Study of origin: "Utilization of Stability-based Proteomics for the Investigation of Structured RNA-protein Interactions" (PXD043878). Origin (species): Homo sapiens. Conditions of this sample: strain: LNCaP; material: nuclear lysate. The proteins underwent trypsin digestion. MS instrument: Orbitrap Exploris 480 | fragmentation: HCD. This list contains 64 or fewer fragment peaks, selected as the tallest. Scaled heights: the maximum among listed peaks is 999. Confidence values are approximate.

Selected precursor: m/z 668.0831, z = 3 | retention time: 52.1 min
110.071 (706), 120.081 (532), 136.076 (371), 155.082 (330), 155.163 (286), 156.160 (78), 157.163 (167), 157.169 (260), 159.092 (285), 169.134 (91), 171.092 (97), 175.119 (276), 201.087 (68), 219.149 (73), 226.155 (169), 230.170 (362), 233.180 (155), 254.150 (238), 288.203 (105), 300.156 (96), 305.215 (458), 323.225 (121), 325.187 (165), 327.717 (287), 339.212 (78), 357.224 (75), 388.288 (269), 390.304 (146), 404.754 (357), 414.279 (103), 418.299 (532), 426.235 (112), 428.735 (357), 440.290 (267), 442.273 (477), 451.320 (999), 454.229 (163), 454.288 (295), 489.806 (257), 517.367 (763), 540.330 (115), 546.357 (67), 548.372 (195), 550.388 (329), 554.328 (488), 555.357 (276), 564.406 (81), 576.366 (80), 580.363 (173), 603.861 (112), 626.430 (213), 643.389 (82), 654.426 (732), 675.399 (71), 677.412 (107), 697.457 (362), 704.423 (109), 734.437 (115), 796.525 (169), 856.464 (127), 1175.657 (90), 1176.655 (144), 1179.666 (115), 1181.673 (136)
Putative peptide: [TMTpro]-LVHPGVAEVVFVK[TMTpro] (prob. 99%)
Mods: a TMTpro tag on the N-terminus and a TMTpro tag on K13 | Elemental formula: C83[13C]14H158N18[15N]4O22 | Precursor error: +0.1 ppm | Explained intensity: 57% | Cleavages seen: 11 of 12 | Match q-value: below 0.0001 | Measured neutral mass: 2001.227 Da | Order not shown by the fragments: P4-G5
Explained peaks:
110.071 706 Imm-H
120.081 532 Imm-F
136.076 371 unknown
155.082 330 int. PG
155.163 286 unknown
156.160 78 unknown
157.163 167 unknown
157.169 260 unknown
159.092 285 unknown
169.134 91 unknown
171.092 97 unknown
175.119 276 unknown
201.087 68 int. AE
219.149 73 unknown
226.155 169 unknown
230.170 362 unknown
233.180 155 unknown
254.150 238 int. PGV
288.203 105 unknown
300.156 96 int. VAE
305.215 458 tag ion
323.225 121 unknown
325.187 165 int. PGVA
327.717 287 b3 2+
339.212 78 unknown
357.224 75 unknown
388.288 269 unknown
390.304 146 a1
404.754 357 b5 2+
414.279 103 unknown
418.299 532 b1
426.235 112 unknown
428.735 357 unknown
440.290 267 unknown
442.273 477 unknown
451.320 999 y1
454.229 163 int. PGVAE
454.288 295 b6 2+
489.806 257 b7 2+
517.367 763 b2
540.330 115 unknown
546.357 67 unknown
548.372 195 unknown
550.388 329 y2
554.328 488 b8 2+
555.357 276 unknown
564.406 81 unknown
576.366 80 unknown
580.363 173 unknown
603.861 112 b9 2+
626.430 213 a3
643.389 82 unknown
654.426 732 b3
675.399 71 unknown
677.412 107 unknown
697.457 362 y3
704.423 109 unknown
734.437 115 y11-H2O 2+
796.525 169 y4
856.464 127 unknown
1175.657 90 unknown
1176.655 144 unknown
1179.666 115 unknown
1181.673 136 unknown